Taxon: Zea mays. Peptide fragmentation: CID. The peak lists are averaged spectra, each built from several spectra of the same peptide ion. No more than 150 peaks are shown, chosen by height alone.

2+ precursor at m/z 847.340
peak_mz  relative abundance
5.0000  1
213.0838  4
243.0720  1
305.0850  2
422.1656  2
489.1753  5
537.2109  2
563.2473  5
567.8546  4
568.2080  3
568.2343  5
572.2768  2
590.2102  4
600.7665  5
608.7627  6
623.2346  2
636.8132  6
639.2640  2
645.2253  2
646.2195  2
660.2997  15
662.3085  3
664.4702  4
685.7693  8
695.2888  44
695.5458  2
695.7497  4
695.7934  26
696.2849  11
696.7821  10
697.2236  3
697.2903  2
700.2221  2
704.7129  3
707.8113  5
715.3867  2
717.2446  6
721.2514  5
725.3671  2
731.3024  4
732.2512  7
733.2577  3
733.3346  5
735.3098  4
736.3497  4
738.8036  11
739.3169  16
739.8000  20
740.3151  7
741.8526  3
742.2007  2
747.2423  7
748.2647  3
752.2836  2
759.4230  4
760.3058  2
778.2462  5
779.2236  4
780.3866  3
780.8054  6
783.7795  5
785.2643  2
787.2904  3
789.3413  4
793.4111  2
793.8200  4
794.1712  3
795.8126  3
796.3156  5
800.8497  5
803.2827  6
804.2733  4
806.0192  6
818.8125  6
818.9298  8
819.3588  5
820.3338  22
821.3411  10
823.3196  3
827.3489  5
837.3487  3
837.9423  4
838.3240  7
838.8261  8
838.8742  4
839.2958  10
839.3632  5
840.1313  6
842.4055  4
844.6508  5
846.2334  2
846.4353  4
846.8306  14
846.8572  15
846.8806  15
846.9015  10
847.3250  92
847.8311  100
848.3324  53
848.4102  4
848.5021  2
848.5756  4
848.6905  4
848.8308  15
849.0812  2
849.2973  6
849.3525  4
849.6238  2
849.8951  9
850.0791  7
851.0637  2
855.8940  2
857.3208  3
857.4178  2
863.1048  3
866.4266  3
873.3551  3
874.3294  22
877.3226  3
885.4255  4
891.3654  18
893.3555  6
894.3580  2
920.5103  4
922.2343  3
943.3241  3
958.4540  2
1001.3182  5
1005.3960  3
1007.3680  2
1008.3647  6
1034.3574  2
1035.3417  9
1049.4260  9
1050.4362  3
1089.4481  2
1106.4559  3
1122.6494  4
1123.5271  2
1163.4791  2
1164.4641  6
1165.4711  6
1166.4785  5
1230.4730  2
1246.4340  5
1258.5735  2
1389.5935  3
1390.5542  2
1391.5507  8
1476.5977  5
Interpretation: GC[Carbamidomethyl]SPEGGSAAC[Carbamidomethyl]PDC[Carbamidomethyl]LR
Confidence: firm
Next best: n/a
PTMs: carbamidomethylation on C2, carbamidomethylation on C11 and carbamidomethylation on C14
Molecular formula: C64H104N22O26S3
Theoretical neutral mass: 1692.6654 Da
Cleavages seen: 12 of 15
Assigned peaks: 847.8311: precursor++ iso1 | 847.3250: precursor++ | 848.3324: precursor++ iso2 | 695.2888: y13++ | 695.7934: y13++ iso1 | 820.3338: y6+ | 874.3294: b10+ | 891.3654: y7+ | 739.3169: y14++ iso1 | 660.2997: y5+ | 738.8036: y14++ | 696.2849: y13++ iso2 | 696.7821: y13++ iso3 | 821.3411: y6+ iso1 | 1049.4260: y9+ | 838.8261: precursor-NH3++ | 838.3240: precursor-H2O++ | 732.2512: b8+ | 803.2827: b9+ | 818.8125: y15++ | 563.2473: y4+ | 1246.4340: b13+ | 1476.5977: y14+ | 804.2733: b9+ iso1 | 1050.4362: y9+ iso1 | 1389.5935: y13+ | 733.2577: b8+ iso1 | 873.3551: y7-H2O+ | 1106.4559: y10+ | 645.2253: b7+ | 1089.4481: y10-NH3+ | 305.0850: b3+ | 1034.3574: b11+ | 785.2643: b9-H2O+ | 646.2195: b7+ iso1 | 1163.4791: y11+